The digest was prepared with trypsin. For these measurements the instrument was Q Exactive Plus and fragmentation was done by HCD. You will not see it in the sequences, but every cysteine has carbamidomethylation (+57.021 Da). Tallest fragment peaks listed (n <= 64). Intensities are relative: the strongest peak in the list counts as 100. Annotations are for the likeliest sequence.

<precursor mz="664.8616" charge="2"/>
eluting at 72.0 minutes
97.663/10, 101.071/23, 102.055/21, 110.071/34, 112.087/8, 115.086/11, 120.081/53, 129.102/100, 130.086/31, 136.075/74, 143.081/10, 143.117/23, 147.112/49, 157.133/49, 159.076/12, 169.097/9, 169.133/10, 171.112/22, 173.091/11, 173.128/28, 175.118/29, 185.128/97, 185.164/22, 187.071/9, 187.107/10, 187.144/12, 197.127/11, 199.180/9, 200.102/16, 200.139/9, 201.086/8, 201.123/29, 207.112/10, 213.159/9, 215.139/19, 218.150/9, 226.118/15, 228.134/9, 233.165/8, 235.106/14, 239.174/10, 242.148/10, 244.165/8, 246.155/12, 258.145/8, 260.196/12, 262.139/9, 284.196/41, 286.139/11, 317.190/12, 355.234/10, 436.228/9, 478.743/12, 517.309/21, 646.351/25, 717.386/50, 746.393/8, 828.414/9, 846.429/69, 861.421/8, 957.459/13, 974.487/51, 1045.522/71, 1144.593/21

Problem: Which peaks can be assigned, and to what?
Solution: 101.071 imm. Q; 102.055 imm. E; 112.087 imm. R-NH3; 115.086 internal-AA-CO; 143.081 internal-AA; 143.117 internal-VA-CO; 157.133 a2; 171.112 internal-VA; 173.091 internal-EA-CO; 173.128 internal-SL-CO; 175.118 y1; 185.128 b2; 185.164 internal-LV-CO; 200.102 internal-AQ; 201.086 internal-EA; 201.123 internal-SL; 213.159 internal-LV; 246.155 y2; 284.196 b3; 317.190 y3; 355.234 b4; 478.743 y9-H2O^2; 517.309 y5; 646.351 y6; 717.386 y7; 828.414 y8-H2O; 846.429 y8; 957.459 y9-NH3; 974.487 y9; 1045.522 y10; 1144.593 y11

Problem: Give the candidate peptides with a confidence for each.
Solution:
#1 ALVAQEAESLAAR | confident, 99%

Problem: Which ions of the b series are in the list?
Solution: b2, b3 and b4.

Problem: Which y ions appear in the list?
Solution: y1, y2, y3, y5, y6, y7, y8, y9, y10 and y11.